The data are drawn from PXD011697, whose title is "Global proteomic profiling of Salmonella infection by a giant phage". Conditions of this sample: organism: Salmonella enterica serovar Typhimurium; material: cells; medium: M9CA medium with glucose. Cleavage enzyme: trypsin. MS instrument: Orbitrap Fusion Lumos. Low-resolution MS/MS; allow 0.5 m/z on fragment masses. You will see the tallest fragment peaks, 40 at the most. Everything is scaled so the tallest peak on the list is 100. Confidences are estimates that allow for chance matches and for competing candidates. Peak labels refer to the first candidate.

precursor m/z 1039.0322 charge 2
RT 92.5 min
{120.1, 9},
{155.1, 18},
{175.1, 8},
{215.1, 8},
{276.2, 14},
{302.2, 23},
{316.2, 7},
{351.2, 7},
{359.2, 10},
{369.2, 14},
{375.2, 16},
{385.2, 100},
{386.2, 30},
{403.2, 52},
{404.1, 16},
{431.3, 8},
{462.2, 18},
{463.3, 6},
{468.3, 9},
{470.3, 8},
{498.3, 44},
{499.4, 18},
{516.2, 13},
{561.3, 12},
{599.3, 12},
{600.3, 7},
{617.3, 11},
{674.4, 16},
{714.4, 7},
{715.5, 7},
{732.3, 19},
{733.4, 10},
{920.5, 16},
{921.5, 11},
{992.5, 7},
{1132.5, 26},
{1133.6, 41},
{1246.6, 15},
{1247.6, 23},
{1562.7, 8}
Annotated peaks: y1 175.1; y2 276.2; y4 462.2; y5 561.3; y6 674.4; y8 920.5; y10 1132.5; y11 1246.6; b2 155.1; b3 302.2; b4 403.2; b5 516.2; b6 617.3; b7 732.3; b4-H2O 385.2; b5-H2O 498.3; b6-H2O 599.3; b7-H2O 714.4; a4 375.2; imm F 120.1; b4-H2O M+1 386.2; b4 M+1 404.1; y4 M+1 463.3; b5-H2O M+1 499.4; b7 M+1 733.4; y8 M+1 921.5
ID: [+26.0157]-AGFTITDVNPDFVIVGETR - 90%
PTMs: an acetaldehyde adduct on the N-terminus
Precursor error: -1.4 ppm
Explained intensity: 77%
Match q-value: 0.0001
Stretches of unproven order: A1-G2, P10-D11, F12-V13, G16-E17